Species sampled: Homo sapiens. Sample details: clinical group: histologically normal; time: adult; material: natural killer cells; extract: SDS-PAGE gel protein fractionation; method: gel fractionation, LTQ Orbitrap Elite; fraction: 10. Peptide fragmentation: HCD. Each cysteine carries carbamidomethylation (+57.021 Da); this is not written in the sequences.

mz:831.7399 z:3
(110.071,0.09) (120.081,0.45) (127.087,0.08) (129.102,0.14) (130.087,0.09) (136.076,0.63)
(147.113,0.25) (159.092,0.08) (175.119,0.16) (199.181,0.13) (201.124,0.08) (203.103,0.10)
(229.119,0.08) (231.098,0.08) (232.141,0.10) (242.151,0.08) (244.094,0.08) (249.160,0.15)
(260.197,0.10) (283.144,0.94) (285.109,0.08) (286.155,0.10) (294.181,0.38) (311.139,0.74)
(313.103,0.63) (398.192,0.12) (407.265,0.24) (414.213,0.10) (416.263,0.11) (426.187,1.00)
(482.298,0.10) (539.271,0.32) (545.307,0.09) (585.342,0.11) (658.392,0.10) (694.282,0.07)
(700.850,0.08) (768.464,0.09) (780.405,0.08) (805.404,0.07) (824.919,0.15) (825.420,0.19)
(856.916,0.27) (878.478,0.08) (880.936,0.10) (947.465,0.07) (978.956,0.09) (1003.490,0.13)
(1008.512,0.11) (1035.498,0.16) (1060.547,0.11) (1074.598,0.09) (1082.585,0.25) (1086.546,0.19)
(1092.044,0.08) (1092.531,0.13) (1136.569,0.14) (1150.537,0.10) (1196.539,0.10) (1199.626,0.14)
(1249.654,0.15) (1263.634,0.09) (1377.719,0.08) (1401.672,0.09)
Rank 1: FYILDEPTNHLDM[+15.9949]ETIEALGR
Posterior probability: 99%
Mods: oxidation on M13
Calculated monoisotopic mass: 2492.1893 Da
Error: +3.4 ppm
Share of listed intensity explained: 43%
Bond coverage: 12 of 20
Protein: ATP-binding cassette sub-family F member 3 (ABCF3, Q9NUQ8)
Organism: Homo sapiens
What each peak is: [(175.119, "y1"), (232.141, "y2"), (416.263, "y4"), (545.307, "y5"), (658.392, "y6"), (1035.498, "y9"), (1150.537, "y10"), (1263.634, "y11"), (700.850, "y12^2"), (856.916, "y15^2"), (978.956, "y17^2"), (1092.044, "y19^2"), (311.139, "b2"), (1086.546, "y10-64"), (1199.626, "y11-64"), (824.919, "y15-64^2"), (283.144, "a2"), (242.151, "internal-ALG"), (110.071, "imm H"), (120.081, "imm F"), (136.076, "imm Y"), (825.420, "y15-64^2 13C")]